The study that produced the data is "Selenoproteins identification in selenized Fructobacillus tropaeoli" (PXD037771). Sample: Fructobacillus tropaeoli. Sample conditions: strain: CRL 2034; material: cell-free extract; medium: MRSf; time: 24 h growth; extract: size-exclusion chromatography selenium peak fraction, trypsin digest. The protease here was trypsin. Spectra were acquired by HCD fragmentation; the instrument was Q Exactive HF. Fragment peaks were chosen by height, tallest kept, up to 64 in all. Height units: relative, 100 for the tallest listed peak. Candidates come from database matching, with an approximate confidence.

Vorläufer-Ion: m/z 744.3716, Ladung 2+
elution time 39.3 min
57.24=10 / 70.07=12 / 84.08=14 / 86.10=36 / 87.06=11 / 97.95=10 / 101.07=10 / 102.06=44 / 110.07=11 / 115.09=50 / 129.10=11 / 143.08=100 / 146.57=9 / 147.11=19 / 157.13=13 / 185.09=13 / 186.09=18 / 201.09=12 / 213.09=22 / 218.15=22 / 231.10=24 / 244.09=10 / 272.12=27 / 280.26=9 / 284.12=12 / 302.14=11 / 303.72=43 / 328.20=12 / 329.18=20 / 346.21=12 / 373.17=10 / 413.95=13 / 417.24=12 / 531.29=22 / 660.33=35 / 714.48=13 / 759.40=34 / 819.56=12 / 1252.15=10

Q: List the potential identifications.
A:
#1 AAETENLVENAQAK (very high)

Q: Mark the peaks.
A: 84.08: imm. K-NH3, 86.10: imm. L/I, 87.06: imm. N, 101.07: imm. Q, 102.06: imm. E, 115.09: a(2), 129.10: y(1)-H2O, 143.08: b(2), 147.11: y(1), 186.09: NA internal, 201.09: AE internal, 213.09: ET-H2O internal, 218.15: y(2), 231.10: ET internal, 244.09: EN internal, 272.12: b(3), 284.12: AET-H2O internal, 302.14: AET internal, 328.20: y(3)-H2O, 329.18: y(3)-NH3, 346.21: y(3), 373.17: b(4), 417.24: y(4), 531.29: y(5), 660.33: y(6), 759.40: y(7)

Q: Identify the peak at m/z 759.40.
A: m/z 759.40 corresponds to y(7), i.e. the last 7 residues (VENAQAK), charge 1+.

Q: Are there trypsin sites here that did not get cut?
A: No.